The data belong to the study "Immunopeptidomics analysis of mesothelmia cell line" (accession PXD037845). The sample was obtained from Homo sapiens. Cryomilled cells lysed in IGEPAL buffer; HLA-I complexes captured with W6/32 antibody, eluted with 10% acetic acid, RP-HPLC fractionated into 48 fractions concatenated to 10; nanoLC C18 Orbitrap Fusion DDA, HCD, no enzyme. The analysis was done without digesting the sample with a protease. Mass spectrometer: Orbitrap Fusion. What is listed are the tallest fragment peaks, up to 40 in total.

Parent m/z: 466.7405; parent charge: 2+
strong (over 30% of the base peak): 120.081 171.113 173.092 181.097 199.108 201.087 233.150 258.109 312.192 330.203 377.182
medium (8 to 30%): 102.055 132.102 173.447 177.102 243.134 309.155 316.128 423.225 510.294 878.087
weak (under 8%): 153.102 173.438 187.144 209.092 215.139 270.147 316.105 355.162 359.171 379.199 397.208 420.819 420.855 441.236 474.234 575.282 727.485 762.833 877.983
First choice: AEGFPTPTI (confidence 99%)
Mods: none
Elemental formula: C43H65N9O14
Calculated monoisotopic mass: 931.4651 Da
Mass error: +1.4 ppm
Backbone bonds with an ion: 5 of 8
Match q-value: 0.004
Protein: Neural cell adhesion molecule L1 (L1CAM, P32004)
Measured neutral mass: 931.466 Da
Order not fixed by the main ion series: A1-E2, F4-T6
Annotation: imm E (102.06) | imm F (120.08) | y1 (132.10) | internal PT-CO (171.11) | a2 (173.09) | internal PT-H2O (181.10) | internal PT (199.11) | b2 (201.09) | y2-H2O (215.14) | y2 (233.15) | b3 (258.11) | y3-H2O (312.19) | y3 (330.20) | internal PTPT (397.21) | y5-H2O (510.29)